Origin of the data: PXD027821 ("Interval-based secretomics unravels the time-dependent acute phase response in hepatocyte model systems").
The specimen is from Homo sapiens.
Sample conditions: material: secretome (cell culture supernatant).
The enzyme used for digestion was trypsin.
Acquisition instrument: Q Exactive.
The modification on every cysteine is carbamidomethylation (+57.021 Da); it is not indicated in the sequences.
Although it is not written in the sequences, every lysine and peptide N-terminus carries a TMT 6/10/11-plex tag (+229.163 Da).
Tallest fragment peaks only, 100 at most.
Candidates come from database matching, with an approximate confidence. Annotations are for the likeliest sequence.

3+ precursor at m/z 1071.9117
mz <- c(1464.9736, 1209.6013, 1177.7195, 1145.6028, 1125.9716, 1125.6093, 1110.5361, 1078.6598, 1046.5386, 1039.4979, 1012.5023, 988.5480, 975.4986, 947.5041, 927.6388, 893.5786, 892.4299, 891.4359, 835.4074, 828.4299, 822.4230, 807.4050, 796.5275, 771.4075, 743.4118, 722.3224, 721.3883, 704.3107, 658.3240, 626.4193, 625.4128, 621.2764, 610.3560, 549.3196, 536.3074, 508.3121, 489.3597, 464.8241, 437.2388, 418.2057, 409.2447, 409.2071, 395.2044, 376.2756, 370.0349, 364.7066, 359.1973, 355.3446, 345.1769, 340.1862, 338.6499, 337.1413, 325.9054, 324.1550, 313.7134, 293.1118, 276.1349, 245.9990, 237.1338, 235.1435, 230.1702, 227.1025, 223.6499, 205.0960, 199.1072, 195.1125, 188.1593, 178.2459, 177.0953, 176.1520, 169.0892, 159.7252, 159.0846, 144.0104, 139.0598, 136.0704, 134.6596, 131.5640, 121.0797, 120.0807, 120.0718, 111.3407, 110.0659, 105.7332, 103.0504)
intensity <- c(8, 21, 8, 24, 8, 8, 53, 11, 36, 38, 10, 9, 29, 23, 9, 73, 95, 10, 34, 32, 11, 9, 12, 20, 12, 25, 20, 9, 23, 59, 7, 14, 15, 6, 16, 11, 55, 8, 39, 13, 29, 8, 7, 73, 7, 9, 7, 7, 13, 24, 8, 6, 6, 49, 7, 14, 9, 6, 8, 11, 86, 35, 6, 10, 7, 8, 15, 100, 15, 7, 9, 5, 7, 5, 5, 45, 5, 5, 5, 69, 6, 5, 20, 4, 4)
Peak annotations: 376.2756 y1 +K, 489.3597 y2 +L, 626.4193 y3 +H, 313.7134 y3²⁺, 796.5275 y5 +AV, 893.5786 y6 +P, 1078.6598 y8 +GQ, 1177.7195 y9 +V, 621.2764 b3 +DM[Oxidation]E, 722.3224 b4 +T, 835.4074 b5 +I, 892.4299 b6 +G, 1039.4979 b7 +F, 1110.5361 b8 +A, 1209.6013 b9 +V, 658.3240 b4-CH4SO, 704.3107 b4-H2O, 771.4075 b5-CH4SO, 828.4299 b6-CH4SO, 975.4986 b7-CH4SO, 1046.5386 b8-CH4SO, 1145.6028 b9-CH4SO, 276.1349 GFA internal, 324.1550 PPE internal, 340.1862 PEL internal, 437.2388 PPEL internal, 536.3074 PPELV internal, 120.0807 imm. F, 230.1702 tag ion
Interpretation: DM[Oxidation]ETIGFAVYEVPPELVGQPAVHLK (0.99)
Modified residues: oxidation on M2; Formula: C142[13C]8H235N31[15N]2O42S; Calculated mass: 3212.7197 Da; Precursor error: -2.0 ppm; Bond coverage: 14 of 24; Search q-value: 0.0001; Protein: Calpain-1 catalytic subunit (CAPN1, P07384); Observed mass: 3212.713 Da; Stretches of unproven order: D1-E3, Y10-L16, G18-Q19, A21-V22